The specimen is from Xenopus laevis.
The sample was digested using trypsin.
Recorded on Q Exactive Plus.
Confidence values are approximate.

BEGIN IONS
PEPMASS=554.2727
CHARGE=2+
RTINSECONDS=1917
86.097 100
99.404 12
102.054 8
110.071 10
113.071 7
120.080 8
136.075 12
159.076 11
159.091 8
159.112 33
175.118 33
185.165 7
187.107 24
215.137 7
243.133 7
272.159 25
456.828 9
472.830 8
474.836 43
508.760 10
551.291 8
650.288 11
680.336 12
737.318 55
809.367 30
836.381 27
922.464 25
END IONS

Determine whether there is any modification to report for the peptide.
No, none.

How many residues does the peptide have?
Number of residues: 10.

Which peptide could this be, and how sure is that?
1. TGLVSSSWDR, 0.98

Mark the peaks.
y1 175.118; y5 650.288; y6 737.318; y7 836.381; b2 159.076; b3 272.159; VS-CO internal 159.112; VS internal 187.107; immonium L/I 86.097; immonium W 159.091

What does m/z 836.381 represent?
At m/z 836.381: y7, corresponding to the last 7 residues (VSSSWDR), charge 1+.

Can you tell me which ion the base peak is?
That peak, m/z 86.097, is immonium L/I: the immonium ion of leucine or isoleucine.

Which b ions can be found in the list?
b2 and b3.